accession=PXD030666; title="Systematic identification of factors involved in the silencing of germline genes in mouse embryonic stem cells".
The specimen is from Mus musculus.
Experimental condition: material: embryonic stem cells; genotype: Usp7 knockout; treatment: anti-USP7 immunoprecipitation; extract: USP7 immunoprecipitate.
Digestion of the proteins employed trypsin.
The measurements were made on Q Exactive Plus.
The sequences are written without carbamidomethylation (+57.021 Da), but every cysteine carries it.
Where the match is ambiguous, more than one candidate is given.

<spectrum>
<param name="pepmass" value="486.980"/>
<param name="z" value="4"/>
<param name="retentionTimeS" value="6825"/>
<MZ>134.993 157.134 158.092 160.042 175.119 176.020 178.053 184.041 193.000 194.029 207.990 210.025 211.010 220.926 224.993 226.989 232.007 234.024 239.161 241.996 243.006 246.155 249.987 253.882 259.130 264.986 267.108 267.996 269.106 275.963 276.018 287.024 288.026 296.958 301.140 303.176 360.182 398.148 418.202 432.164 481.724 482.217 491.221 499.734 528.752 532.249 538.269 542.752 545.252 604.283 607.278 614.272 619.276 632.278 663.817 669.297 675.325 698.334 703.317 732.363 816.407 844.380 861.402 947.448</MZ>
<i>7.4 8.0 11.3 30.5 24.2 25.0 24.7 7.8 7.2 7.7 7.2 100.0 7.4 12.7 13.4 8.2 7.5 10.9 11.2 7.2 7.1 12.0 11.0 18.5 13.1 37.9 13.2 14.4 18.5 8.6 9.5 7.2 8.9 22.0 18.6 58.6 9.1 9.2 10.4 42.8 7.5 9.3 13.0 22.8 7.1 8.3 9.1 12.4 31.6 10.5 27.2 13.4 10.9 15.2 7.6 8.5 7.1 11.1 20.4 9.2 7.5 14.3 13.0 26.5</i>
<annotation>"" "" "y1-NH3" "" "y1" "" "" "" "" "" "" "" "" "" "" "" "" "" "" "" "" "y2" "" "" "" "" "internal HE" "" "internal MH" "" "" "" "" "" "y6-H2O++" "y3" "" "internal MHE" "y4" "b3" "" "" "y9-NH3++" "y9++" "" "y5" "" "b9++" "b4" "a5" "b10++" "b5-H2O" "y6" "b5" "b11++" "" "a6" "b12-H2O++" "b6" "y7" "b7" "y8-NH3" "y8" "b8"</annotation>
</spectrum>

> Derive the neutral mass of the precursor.
1943.891 Da, i.e. (m/z − 1.00728) × 4.

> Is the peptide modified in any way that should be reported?
No modifications to list.

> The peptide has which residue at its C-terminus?
It is arginine (R).

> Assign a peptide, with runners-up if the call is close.
CRDLSALMHELSNDGAR
Est. probability: 0.99
Other possibilities: -